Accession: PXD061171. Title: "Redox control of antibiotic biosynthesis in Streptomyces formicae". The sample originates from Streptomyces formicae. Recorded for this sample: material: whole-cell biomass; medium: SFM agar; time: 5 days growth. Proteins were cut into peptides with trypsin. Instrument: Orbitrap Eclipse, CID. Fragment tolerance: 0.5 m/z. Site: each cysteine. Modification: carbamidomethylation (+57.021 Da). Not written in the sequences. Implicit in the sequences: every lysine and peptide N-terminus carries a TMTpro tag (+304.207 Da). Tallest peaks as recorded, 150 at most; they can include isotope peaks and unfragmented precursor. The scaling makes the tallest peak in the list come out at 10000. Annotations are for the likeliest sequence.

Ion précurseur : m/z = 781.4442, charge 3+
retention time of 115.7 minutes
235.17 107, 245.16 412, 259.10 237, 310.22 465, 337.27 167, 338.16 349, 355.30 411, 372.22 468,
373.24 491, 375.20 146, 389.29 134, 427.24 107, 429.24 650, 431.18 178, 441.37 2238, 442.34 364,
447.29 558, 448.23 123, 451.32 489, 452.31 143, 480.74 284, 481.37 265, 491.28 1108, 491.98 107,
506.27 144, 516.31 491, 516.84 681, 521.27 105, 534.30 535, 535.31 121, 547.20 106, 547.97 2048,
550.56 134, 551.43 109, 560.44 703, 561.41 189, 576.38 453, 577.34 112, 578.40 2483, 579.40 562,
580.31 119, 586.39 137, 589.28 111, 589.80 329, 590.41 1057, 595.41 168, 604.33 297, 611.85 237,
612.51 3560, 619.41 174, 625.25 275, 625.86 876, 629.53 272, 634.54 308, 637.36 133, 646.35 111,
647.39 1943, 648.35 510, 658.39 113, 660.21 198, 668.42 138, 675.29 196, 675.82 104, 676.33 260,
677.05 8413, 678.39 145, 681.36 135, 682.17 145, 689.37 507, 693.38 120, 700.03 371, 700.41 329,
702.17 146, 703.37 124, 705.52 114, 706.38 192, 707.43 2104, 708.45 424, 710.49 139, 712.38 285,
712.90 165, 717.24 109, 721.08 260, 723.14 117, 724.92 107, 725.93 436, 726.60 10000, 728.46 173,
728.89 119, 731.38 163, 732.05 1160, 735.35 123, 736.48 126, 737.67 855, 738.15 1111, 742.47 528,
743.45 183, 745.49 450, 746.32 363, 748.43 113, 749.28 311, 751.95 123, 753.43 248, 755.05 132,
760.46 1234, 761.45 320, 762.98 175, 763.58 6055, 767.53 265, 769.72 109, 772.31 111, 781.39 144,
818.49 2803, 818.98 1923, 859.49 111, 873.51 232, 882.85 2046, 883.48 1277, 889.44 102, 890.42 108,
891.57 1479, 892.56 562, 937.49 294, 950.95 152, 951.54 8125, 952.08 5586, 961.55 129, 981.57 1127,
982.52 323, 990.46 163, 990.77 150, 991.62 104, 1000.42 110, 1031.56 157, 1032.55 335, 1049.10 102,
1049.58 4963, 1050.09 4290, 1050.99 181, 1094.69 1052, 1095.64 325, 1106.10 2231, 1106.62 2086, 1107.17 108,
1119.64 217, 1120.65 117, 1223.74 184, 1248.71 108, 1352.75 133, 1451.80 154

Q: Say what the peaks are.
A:
| m/z | ion |
|---|---|
| 245.16 | y2 |
| 441.37 | y4 |
| 578.40 | y5 |
| 707.43 | y6 |
| 891.57 | y8 |
| 1119.64 | y10 |
| 604.33 | b3 |
| 767.53 | b4 |
| 981.57 | b6 |
| 491.28 | b6^2 |
| 1094.69 | b7 |
| 547.97 | b7^2 |
| 612.51 | b8^2 |
| 677.05 | b9^2 |
| 726.60 | b10^2 |
| 818.49 | b12^2 |
| 882.85 | b13^2 |
| 951.54 | b14^2 |
| 1049.58 | b16^2 |
| 1106.10 | b17^2 |
| 689.37 | y6-H2O |
| 760.46 | y7-H2O |
| 873.51 | y8-H2O |
| 576.38 | a3 |
| 442.34 | y4 M+1 |
| 579.40 | y5 M+1 |
| 708.45 | y6 M+1 |
| 761.45 | y7-H2O M+1 |
| 892.56 | y8 M+1 |
| 982.52 | b6 M+1 |
| 1095.64 | b7 M+1 |
| 1120.65 | y10 M+1 |

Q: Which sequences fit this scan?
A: TVVYDVLEEVIAEHPVLL [confident]

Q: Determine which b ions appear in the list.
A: b3, b4, b6, b7, b8, b9, b10, b12, b13, b14, b16 and b17.